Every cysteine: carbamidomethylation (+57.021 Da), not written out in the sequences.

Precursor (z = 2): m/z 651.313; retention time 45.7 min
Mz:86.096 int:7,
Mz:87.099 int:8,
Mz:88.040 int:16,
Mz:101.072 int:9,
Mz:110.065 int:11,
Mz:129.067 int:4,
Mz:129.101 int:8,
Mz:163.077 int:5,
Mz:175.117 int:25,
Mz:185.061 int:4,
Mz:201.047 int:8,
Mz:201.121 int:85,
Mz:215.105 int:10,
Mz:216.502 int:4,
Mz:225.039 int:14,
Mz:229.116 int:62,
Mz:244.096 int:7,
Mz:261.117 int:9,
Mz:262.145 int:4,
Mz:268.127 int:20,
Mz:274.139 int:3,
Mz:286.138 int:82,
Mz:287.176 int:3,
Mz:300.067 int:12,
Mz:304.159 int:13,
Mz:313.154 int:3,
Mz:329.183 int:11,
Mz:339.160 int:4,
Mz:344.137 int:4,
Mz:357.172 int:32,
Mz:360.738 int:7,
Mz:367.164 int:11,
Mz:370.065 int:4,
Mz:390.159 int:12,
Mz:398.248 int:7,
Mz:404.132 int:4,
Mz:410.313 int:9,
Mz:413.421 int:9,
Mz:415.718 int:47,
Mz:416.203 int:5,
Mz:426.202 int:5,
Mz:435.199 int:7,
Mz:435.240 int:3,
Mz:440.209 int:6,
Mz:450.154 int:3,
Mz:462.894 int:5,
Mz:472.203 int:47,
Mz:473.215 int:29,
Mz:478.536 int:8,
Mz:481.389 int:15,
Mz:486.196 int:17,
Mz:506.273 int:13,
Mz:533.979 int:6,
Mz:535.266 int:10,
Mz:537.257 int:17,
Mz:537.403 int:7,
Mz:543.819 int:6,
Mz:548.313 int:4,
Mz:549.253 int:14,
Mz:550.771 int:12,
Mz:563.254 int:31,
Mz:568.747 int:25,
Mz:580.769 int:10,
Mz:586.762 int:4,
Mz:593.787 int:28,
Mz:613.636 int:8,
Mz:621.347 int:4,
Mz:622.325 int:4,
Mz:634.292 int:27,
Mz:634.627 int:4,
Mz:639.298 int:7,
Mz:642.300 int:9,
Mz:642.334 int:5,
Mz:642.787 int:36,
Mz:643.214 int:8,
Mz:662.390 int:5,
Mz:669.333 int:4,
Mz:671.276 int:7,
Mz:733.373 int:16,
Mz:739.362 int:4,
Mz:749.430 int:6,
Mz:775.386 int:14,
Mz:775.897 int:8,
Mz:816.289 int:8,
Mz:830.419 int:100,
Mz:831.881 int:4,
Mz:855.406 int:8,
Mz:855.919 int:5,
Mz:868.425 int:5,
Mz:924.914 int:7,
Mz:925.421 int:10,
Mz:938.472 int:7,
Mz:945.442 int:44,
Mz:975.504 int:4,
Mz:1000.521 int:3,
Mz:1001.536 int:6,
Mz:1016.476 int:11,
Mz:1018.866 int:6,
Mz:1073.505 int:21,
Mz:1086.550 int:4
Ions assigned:
imm L/I	86.096
a1	88.040
y1	175.117
a2	201.121
b2	229.116
b3-H2O	268.127
b3	286.138
y2	304.159
b4-H2O	339.160
b4	357.172
y7 2+	415.718
y3	435.199
b5	472.203
y8 2+	473.215
y10 2+	537.257
y4	563.254
y11 2+	593.787
y5	634.292
precursor-H2O 2+	642.300
precursor-NH3 2+	642.787
y6	733.373
b8	739.362
y7	830.419
y8	945.442
y9	1016.476
y10	1073.505
Peptide: DLGADPVAQMER
Confidence: almost certain
Modifications: none | Calculated monoisotopic mass: 1300.6082 Da | Matched intensity: 60% | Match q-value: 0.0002 | Source protein: 3-hydroxybutyryl-CoA dehydratase (L484_009258, W9SEF1) | Order taken from the database: none

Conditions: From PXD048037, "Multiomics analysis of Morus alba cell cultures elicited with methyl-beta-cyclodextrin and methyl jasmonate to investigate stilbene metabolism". Sample source (organism): Morus alba. Recorded for this sample: material: suspension culture cells; extract: total protein, phenol extraction, tryptic digest; time: 72 h. Enzyme: trypsin. The peptide ions were fragmented by CID; the mass spectrometer was 6550 iFunnel Q-TOF LC/MS.